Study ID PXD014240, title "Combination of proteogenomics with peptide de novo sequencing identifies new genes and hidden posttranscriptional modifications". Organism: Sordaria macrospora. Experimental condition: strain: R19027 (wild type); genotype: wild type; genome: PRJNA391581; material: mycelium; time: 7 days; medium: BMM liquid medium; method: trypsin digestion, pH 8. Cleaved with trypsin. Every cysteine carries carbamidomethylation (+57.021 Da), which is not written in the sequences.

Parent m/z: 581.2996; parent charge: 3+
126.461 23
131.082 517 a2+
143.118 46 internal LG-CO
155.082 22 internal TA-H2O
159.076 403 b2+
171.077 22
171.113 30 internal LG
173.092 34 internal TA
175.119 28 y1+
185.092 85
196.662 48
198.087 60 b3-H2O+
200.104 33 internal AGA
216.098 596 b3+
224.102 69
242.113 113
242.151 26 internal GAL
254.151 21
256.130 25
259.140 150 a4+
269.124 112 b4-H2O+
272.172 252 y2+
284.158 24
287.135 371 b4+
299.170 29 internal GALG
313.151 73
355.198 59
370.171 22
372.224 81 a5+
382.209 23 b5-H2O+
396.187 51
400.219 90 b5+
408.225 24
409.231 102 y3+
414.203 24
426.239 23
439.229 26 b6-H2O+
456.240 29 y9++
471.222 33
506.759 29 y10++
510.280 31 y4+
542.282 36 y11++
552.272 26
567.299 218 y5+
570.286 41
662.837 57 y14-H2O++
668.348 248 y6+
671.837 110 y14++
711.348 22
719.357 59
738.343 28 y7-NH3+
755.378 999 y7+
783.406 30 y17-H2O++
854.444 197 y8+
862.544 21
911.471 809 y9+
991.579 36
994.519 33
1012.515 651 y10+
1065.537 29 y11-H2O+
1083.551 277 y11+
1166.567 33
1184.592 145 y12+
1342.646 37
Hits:
1. SAGALGTTATGVSTGTHPR, secure, 99%
Elemental formula: C71H120N24O27
Calculated monoisotopic mass: 1740.8755 Da
Mass error: +0.9 ppm
Explained intensity: 87%
Backbone bonds with an ion: 16 of 18
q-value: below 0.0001
Taxon: Sordaria macrospora